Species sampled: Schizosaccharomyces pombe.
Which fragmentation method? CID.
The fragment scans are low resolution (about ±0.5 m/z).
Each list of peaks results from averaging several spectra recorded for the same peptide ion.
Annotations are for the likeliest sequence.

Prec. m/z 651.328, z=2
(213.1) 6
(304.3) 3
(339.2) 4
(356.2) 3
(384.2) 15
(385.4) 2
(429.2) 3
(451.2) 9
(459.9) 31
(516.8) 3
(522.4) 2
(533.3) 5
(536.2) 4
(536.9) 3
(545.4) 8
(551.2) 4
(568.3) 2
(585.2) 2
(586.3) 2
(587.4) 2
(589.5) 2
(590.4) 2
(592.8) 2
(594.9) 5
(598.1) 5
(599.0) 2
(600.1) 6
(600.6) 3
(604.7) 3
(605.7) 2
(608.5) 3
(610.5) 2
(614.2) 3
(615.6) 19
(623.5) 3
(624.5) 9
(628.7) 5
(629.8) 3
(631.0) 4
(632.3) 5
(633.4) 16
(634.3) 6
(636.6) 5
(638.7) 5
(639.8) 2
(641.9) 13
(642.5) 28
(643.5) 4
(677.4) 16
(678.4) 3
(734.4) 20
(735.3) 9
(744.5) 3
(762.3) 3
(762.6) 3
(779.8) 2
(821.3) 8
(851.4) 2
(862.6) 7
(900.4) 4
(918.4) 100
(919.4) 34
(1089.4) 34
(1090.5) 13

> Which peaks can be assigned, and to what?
{"b2+": 213.1, "a4+": 356.2, "b4+": 384.2, "b4+ iso1": 385.4, "y3+": 451.2, "y8++": 459.9, "y9++": 516.8, "y10++": 545.4, "b6-NH3+": 551.2, "b6+": 568.3, "precursor-H2O++": 642.5, "y5+": 677.4, "y5+ iso1": 678.4, "y6+": 734.4, "y6+ iso1": 735.3, "y7+": 821.3, "b9+": 851.4, "y8-H2O+": 900.4, "y8+": 918.4, "y8+ iso1": 919.4, "y10+": 1089.4, "y10+ iso1": 1090.5}

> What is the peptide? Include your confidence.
{"LVGNPSGPEFER": "99%"}

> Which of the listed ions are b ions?
b2, b4, b6 and b9.

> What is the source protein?
Spindle assembly checkpoint component mad1 (mad1, P87169), residues 650 to 661.

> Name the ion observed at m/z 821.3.
m/z 821.3 is labelled y7+, which refers to the last 7 residues (SGPEFER), charge 1+.

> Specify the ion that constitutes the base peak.
At m/z 918.4 the ion is y8+, which denotes the last 8 residues (PSGPEFER), charge 1+.